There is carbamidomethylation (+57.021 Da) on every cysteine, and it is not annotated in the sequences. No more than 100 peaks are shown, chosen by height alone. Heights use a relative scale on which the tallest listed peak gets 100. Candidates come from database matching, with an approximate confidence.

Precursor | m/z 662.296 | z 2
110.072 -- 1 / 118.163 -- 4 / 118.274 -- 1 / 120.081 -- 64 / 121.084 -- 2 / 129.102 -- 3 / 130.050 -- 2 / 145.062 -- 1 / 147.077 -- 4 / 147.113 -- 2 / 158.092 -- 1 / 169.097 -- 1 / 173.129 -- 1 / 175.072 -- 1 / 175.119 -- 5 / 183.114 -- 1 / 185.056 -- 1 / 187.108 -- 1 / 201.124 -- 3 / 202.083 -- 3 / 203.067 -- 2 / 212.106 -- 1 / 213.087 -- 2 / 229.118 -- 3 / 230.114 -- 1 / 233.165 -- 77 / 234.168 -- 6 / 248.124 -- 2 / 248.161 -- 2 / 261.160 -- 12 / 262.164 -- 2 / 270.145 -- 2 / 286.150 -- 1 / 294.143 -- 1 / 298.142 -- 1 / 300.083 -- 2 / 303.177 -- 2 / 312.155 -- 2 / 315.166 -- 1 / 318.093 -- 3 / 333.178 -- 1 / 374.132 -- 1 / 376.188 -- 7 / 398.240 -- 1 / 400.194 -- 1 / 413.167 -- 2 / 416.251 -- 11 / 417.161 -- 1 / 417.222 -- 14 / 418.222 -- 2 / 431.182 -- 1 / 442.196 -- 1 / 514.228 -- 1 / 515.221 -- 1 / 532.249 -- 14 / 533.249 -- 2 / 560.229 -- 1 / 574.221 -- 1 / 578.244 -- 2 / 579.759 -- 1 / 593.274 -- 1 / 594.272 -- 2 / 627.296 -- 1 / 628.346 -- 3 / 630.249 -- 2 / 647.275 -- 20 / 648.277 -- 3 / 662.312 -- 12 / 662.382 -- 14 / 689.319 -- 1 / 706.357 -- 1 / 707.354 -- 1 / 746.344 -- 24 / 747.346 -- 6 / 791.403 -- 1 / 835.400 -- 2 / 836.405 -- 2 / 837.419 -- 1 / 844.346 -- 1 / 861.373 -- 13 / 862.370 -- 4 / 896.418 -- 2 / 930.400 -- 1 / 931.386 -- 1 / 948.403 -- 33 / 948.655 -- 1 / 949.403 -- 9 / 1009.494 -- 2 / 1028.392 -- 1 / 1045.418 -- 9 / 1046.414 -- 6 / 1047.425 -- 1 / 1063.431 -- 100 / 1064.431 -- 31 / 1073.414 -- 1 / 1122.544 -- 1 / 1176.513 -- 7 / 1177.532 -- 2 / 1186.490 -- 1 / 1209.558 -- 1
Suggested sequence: FIDSDVDDNQR
Estimated confidence: almost certain
Modifications: none
Chemical formula: C54H82N16O23
Theoretical neutral mass: 1322.5739 Da
Share of listed intensity explained: 81%
Bonds covered: 10 of 10
Protein: Protein disulfide-isomerase (p4hb, A0A0R4IPV5)
Species: Danio rerio
Residues the ladder does not order: none
Annotated peaks:
| m/z | ion |
|---|---|
| 120.08 | imm F |
| 121.08 | imm F M+1 |
| 158.09 | y(1)-NH3 |
| 175.07 | int DS-CO |
| 175.12 | y(1) |
| 185.06 | int DS-H2O |
| 201.12 | int ID-CO |
| 203.07 | int DS |
| 229.12 | int ID |
| 233.17 | a(2) |
| 234.17 | a(2) M+1 |
| 261.16 | b(2) |
| 262.16 | b(2) M+1 |
| 286.15 | y(2)-NH3 |
| 300.08 | int DSD-H2O |
| 303.18 | y(2) |
| 318.09 | int DSD |
| 376.19 | b(3) |
| 400.19 | y(3)-NH3 |
| 417.16 | int DSDV |
| 417.22 | y(3) |
| 418.22 | y(3) M+1 |
| 515.22 | y(4)-NH3 |
| 532.25 | y(4) |
| 533.25 | y(4) M+1 |
| 578.24 | b(5) |
| 579.76 | y(10)-H2O²⁺ |
| 630.25 | y(5)-NH3 |
| 647.28 | y(5) |
| 648.28 | y(5) M+1 |
| 746.34 | y(6) |
| 747.35 | y(6) M+1 |
| 844.35 | y(7)-NH3 |
| 861.37 | y(7) |
| 862.37 | y(7) M+1 |
| 930.40 | y(8)-H2O |
| 948.40 | y(8) |
| 949.40 | y(8) M+1 |
| 1045.42 | y(9)-H2O |
| 1046.41 | y(9)-H2O M+1 |
| 1047.43 | y(9)-H2O M+2 |
| 1063.43 | y(9) |
| 1064.43 | y(9) M+1 |
| 1176.51 | y(10) |

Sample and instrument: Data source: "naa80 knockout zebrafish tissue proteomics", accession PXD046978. Biological source: Danio rerio. Sample conditions: material: gut; genotype: wild type. Digestion of the proteins employed trypsin. Fragmentation: HCD; instrument: Orbitrap Exploris 480.